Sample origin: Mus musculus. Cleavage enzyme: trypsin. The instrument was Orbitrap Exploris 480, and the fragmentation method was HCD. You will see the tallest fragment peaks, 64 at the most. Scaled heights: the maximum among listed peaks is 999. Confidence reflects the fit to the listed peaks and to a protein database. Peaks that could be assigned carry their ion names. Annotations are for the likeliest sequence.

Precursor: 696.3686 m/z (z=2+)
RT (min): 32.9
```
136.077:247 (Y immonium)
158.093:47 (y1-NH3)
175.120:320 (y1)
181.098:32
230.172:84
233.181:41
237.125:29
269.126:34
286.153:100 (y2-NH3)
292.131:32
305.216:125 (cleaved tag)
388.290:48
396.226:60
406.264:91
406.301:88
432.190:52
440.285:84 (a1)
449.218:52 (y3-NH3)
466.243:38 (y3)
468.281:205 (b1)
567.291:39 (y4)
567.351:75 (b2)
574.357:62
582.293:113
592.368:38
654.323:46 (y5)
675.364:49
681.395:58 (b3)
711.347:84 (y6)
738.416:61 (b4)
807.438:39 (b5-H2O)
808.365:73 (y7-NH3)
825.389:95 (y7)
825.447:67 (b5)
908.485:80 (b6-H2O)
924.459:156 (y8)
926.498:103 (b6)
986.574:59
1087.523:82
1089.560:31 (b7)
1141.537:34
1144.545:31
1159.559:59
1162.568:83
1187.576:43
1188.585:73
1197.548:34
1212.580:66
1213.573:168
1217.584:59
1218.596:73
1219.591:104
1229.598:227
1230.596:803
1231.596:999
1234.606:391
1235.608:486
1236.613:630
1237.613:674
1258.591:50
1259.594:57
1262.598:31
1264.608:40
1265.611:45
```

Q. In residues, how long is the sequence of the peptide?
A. Its length is 9 residues.

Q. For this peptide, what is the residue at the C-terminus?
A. The residue is arginine (R).

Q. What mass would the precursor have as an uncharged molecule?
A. That works out to 1390.723 Da: (m/z − 1.00728) × 2.

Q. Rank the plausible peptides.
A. (tmtpro)-YVNGSTYQR (almost certain)

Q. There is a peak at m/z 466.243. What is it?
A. At m/z 466.243 the ion is y3, which denotes the last 3 residues (YQR), charge 1+.

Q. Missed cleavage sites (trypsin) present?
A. There are none.

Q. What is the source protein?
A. Pre-mRNA-processing-splicing factor 8 (Prpf8, Q99PV0), residues 219 to 227.